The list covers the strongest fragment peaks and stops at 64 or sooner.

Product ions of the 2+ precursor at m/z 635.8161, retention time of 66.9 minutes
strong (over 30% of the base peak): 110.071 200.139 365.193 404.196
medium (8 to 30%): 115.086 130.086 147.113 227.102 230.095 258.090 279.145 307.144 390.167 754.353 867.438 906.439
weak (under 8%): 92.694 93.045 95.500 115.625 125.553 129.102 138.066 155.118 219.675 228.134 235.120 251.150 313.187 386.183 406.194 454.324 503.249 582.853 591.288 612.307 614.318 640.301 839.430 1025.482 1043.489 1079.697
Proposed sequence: [+57.0215]-GIHPEYIPC[+57.0215]K
Estimated probability: 70%
Fragment annotation:
- Imm-H, 110.071
- y1-H2O, 129.102
- y1-NH3, 130.086
- y1, 147.113
- a2, 200.139
- PE internal, 227.102
- b2, 228.134
- PC[+57.0215]-CO internal, 230.095
- HP internal, 235.120
- IH internal, 251.150
- PC[+57.0215] internal, 258.090
- y2, 307.144
- b3, 365.193
- y3-H2O, 386.183
- PEY internal, 390.167
- y3, 404.196
- EYI internal, 406.194
- PEYI internal, 503.249
- b5, 591.288
- b6, 754.353
- b7, 867.438
- y7, 906.439
- y8-H2O, 1025.482
- y8, 1043.489

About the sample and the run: Recorded for this sample: organism: Helicobacter pylori. Enzymatic digestion was performed using trypsin.